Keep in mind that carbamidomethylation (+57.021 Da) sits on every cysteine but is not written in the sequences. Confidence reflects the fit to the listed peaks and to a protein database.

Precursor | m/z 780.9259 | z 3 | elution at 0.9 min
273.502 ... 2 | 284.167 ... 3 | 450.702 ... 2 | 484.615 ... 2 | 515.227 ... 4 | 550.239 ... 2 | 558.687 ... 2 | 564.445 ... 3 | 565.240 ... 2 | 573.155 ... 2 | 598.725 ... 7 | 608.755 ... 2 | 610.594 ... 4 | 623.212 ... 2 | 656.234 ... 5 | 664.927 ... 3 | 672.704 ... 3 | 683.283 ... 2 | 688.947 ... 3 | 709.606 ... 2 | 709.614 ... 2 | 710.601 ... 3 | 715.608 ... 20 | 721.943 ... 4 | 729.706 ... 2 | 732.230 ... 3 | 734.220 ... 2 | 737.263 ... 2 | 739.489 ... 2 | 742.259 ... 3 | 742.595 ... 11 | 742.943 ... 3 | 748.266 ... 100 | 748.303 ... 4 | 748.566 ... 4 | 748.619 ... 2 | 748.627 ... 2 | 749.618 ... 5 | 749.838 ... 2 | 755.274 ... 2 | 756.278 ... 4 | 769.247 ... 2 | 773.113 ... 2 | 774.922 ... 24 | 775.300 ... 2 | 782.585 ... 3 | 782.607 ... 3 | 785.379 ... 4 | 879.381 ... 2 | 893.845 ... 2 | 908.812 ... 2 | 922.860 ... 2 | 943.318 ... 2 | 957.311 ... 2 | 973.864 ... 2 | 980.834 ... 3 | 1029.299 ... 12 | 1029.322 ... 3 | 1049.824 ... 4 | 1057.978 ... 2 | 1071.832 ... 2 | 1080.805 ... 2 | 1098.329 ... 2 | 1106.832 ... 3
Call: KDDS(ph)HS(ph)AEDS(ph)EDEKEDHK [0.90]
PTMs: phosphorylation on S4, phosphorylation on S6 and phosphorylation on S10
Calculated mass: 2339.7506 Da
Precursor error: +2.3 ppm
Backbone bonds with an ion: 8 of 17
Precursor neutral mass: 2339.756 Da
Residues the ladder does not order: D2-S6, A7-E8, E13-D16, H17-K18
Labelled peaks:
* 284.17 = y2
* 450.70 = y7^2
* 515.23 = y8^2
* 565.24 = b5-98
* 573.16 = b9^2
* 598.73 = y9^2
* 656.23 = y10^2
* 729.71 = b12-98^2
* 732.23 = b6-98
* 748.27 = prec-98^3
* 756.28 = y12^2
* 774.92 = prec-18^3
* 785.38 = y6
* 1029.30 = b16^2
* 1098.33 = y17-17^2
* 1106.83 = y17^2

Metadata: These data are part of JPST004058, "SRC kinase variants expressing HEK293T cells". The sample was sourced from Homo sapiens. Experimental condition: strain: HEK293T; material: cell lysate; extract: TiO2 phosphopeptide enrichment. The protease here was trypsin.